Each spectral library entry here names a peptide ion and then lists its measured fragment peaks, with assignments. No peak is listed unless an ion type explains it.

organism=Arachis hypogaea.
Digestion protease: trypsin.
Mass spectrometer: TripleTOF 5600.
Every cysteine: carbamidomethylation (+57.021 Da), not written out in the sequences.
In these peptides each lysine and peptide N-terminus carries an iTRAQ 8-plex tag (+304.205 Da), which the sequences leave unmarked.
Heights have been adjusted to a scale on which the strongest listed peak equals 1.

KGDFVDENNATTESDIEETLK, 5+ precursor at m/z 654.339
[451.312]=1.000 y1
[909.549]=0.461 b3
[1270.730]=0.402 b6
[1056.610]=0.314 b4
[564.404]=0.244 y2
[1627.846]=0.212 b9
[1155.699]=0.182 b5
[794.507]=0.146 y4
[231.096]=0.141 internal TE
[665.452]=0.124 y3
[1513.830]=0.116 b8
[757.395]=0.110 b8 2+
[259.093]=0.109 internal EE
Assignment confidence: almost certain, 99%